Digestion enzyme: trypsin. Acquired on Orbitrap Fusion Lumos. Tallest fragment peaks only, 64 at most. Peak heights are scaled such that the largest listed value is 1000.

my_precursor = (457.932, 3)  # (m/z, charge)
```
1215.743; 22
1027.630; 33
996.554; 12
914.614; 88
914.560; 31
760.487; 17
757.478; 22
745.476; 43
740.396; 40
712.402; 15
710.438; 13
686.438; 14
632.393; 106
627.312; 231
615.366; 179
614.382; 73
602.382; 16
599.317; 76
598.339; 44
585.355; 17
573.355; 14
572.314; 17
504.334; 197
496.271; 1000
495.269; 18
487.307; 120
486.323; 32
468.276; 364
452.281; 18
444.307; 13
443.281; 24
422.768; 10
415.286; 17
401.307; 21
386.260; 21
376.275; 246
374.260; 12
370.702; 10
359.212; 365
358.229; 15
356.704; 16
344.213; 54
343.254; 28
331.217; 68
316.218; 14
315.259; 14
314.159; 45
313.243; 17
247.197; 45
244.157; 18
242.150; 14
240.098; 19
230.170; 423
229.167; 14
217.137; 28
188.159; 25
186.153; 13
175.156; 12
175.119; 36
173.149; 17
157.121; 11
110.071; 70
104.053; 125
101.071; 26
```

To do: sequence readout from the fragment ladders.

The precursor appears at m/z 457.932 with charge 3+; its neutral mass is 1370.774 Da.

y ions: C-terminus first, starting mass water plus a proton (19.018):
y1 376.275: +357.257 = K(+229.16)
y2 504.334: +128.059 = Q
y3 632.393: +128.059 = Q
y4 745.476: +113.083 = L/I
End of the y ladder to MH+: 626.31 = a gap, not read here

b ladder from the N-terminus, baseline proton = 1.007:
b1 359.212: +358.205 = E with the terminal +229.16
b2 496.271: +137.059 = H
b3 627.312: +131.041 = M
b4 740.396: +113.084 = L/I
Subtract the last b ion from the whole peptide (MH+, less water): 613.37 = a gap, not read here

The assignment is [+229.1629]-EHMLQQK[+229.1629], and calculation gives its mass as 1370.775 Da. Caveat: nothing in these steps tells L from I.

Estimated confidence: near certain
Matched peaks: 376.275 is y1; 504.334 is y2; 632.393 is y3; 745.476 is y4; 359.212 is b1; 496.271 is b2; 627.312 is b3; 314.159 is b3²⁺; 740.396 is b4; 370.702 is b4²⁺; 486.323 is y2-H2O; 487.307 is y2-NH3; 244.157 is y2-NH3²⁺; 614.382 is y3-H2O; 615.366 is y3-NH3; 996.554 is y6-NH3; 331.217 is a1; 468.276 is a2; 599.317 is a3; 712.402 is a4; 242.150 is int LQ; 101.071 is Q immonium; 104.053 is M immonium; 110.071 is H immonium; 230.170 is intact tag